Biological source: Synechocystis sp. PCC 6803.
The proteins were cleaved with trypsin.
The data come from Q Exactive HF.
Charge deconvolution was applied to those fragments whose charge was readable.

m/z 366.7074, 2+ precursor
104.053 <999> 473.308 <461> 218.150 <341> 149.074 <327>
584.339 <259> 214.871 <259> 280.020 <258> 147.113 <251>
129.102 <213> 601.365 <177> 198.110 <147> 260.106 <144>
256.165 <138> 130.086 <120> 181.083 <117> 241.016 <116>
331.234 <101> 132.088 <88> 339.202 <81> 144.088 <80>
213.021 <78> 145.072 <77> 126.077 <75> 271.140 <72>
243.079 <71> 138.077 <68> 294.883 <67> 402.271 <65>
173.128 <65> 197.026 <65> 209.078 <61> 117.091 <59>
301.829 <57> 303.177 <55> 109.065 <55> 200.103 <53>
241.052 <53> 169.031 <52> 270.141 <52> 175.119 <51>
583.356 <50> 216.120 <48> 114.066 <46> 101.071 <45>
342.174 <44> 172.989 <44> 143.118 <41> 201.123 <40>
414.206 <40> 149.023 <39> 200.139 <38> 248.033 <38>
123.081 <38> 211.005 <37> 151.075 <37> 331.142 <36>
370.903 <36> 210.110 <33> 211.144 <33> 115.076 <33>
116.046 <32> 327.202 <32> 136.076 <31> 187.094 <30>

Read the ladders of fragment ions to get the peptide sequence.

Charge 2+ and m/z 366.7074 put the neutral mass of the precursor at 731.400 Da.

Here is the y series, read from the C-terminus and starting from water plus a proton (19.018):
y1 147.113: +128.095 = K
y2 218.150: +71.037 = A
y3 331.234: +113.084 = L/I
y4 402.271: +71.037 = A
y5 473.308: +71.037 = A
y6 601.365: +128.057 = Q
The last y ion falls 131.04 short of MH+, which corresponds to M

With a proton (1.007) as the starting point, the b ladder from the N-terminus reads:
b2 260.106: +259.099 = possibly C + R, or M + Q (order not shown)
b3 331.142: +71.036 = A

The matching sequence is MQAAIAK, which has a calculated mass of 731.400 Da. The ladders do not distinguish L from I.

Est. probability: 99%
Assignments:
147.113,y1
218.150,y2
331.234,y3
402.271,y4
473.308,y5
601.365,y6
260.106,b2
331.142,b3
129.102,y1-H2O
130.086,y1-NH3
200.139,y2-H2O
201.123,y2-NH3
584.339,y6-NH3
243.079,b2-NH3
200.103,internal QA
256.165,internal AAI
271.140,internal QAA
327.202,internal AAIA
101.071,immonium Q
104.053,immonium M